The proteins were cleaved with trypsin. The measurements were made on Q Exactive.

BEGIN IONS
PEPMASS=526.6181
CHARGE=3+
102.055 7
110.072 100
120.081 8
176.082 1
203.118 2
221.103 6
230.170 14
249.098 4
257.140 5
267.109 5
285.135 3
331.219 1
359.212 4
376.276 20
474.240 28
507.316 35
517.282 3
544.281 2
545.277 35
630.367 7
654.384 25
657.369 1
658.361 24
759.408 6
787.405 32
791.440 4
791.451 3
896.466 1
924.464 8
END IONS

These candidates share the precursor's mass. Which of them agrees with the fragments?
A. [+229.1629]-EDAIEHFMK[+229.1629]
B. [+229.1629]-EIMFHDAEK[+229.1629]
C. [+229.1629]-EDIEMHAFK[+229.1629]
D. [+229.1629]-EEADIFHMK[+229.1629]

A. Matches (b and y ions) = 10 for A, 2 for B, 3 for C and 5 for D.

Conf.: 0.99
Annotation: immonium E at 102.055 | immonium H at 110.072 | immonium F at 120.081 | intact tag at 230.170 | internal-EH-H2O at 249.098 | internal-HF-CO at 257.140 | internal-EH at 267.109 | internal-HF at 285.135 | a1 at 331.219 | b1 at 359.212 | y1 at 376.276 | b2 at 474.240 | y2 at 507.316 | b3 at 545.277 | a4 at 630.367 | y3 at 654.384 | b4 at 658.361 | a5 at 759.408 | b5 at 787.405 | y4 at 791.440 | a6 at 896.466 | b6 at 924.464